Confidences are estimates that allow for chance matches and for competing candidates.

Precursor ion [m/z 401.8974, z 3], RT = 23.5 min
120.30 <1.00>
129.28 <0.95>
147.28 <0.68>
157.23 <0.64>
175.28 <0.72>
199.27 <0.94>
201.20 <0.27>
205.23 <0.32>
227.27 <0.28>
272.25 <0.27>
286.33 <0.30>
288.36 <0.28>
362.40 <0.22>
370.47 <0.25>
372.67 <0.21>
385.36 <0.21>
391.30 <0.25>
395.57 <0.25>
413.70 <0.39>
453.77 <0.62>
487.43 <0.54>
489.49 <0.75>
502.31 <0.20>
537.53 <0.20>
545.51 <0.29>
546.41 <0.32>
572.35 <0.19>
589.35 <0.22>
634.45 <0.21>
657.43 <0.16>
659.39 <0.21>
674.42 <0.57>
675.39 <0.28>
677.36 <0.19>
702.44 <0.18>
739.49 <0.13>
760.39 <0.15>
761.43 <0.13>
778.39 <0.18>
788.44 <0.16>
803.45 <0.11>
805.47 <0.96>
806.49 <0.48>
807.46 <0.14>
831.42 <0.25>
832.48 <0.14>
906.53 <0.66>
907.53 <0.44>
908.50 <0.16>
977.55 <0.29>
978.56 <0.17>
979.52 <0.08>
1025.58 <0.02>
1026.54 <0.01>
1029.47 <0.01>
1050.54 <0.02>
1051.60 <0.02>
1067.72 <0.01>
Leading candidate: ILATMERLEK
Match probability: 99%
PTMs: none
Theoretical neutral mass: 1202.6693 Da
Error: +0.9 ppm
Explained intensity: 43%
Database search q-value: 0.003
Protein's organism: Mus musculus
Marked peaks:
y6	805.47
a2	199.27
y8^2	489.49
y1	147.28
y7	906.53
y7^2	453.77
y5	674.42
y6 13C	806.49
y7 13C	907.53
y4	545.51
y8	977.55
y5 13C	675.39
b2	227.27
b6	659.39
y8 13C	978.56
y5-NH3	657.43
y6-NH3	788.44

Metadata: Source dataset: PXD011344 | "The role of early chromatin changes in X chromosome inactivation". Sample source (organism): Mus musculus. Recorded for this sample: strain: TX1072 female embryonic stem cell line or derived clone; material: embryonic stem cell nuclear extract; extract: anti-FLAG immunoprecipitation, on-bead digest. Peptides were generated by digestion with trypsin. For these measurements the instrument was Orbitrap Fusion and fragmentation was done by HCD. Expect fragment mass errors of up to 0.5 m/z.